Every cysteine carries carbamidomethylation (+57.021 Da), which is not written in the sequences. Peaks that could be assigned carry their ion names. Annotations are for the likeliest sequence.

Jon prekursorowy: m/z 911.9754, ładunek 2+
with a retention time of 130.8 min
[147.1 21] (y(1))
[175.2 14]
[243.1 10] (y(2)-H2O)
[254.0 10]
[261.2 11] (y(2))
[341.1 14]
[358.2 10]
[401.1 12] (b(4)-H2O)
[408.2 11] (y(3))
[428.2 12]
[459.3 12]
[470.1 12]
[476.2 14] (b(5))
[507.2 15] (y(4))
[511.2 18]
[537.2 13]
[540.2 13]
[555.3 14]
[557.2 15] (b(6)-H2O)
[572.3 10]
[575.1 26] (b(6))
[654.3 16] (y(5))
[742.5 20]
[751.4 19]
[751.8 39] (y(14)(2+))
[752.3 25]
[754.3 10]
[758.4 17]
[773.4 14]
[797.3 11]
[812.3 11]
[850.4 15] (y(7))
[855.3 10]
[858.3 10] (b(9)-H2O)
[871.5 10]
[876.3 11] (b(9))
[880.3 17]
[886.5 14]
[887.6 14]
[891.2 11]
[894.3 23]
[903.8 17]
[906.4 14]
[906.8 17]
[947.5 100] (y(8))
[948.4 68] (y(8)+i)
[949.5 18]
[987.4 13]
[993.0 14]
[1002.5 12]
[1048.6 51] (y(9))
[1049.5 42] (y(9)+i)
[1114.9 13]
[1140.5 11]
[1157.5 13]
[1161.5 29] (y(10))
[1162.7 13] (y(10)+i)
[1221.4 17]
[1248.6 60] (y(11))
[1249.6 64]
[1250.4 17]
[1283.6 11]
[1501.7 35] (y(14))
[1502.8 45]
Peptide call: SSM[+15.9949]PGVSLTPPVFVFNK, probability 0.99
Mods: oxidation on M3 | Calculated monoisotopic mass: 1821.9335 Da | Intensity explained: 48% | Cleavages seen: 12 of 16 | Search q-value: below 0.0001 | Source protein: Transmembrane and coiled-coil domain protein 3 (Tmcc3, Q8R310) | Precursor neutral mass: 1821.936 Da

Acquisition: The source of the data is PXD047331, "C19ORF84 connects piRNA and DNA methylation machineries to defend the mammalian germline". The sample derives from Mus musculus. The protease here was trypsin. Measured on Orbitrap Fusion Lumos (HCD). Expect fragment mass errors of up to 0.5 m/z.